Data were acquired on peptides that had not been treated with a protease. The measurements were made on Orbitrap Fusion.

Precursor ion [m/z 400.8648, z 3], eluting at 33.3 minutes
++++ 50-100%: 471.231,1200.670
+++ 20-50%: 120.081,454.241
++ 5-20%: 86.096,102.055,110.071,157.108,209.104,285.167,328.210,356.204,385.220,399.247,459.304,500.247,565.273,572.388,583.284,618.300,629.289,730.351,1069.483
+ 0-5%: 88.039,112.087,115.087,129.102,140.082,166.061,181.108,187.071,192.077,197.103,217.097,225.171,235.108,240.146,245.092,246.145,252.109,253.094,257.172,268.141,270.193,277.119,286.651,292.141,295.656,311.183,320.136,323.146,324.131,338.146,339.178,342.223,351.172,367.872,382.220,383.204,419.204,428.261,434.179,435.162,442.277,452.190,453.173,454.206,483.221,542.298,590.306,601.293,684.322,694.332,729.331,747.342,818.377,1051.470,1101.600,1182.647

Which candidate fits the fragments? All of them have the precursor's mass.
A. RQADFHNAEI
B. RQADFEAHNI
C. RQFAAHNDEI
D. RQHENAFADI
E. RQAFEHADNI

Candidate B: RQADFEAHNI. Looking at matched b and y ions, we get 8 for A, 12 for B, 2 for C, 2 for D and 4 for E.

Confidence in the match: 99%
Identified fragments:
246.145: y2
383.204: y3
454.241: y4
583.284: y5
730.351: y6
285.167: b2
356.204: b3
471.231: b4
618.300: b5
747.342: b6
818.377: b7
1069.483: b9
565.273: y5-H2O
268.141: b2-NH3
339.178: b3-NH3
454.206: b4-NH3
729.331: b6-H2O
1051.470: b9-H2O
257.172: a2
328.210: a3
590.306: a5
181.108: internal AH-CO
187.071: internal AD
209.104: internal AH
252.109: internal HN
277.119: internal FE
320.136: internal EAH-H2O
323.146: internal AHN
338.146: internal EAH
452.190: internal EAHN
86.096: imm. L/I
88.039: imm. D
102.055: imm. E
110.071: imm. H
112.087: imm. R-NH3
120.081: imm. F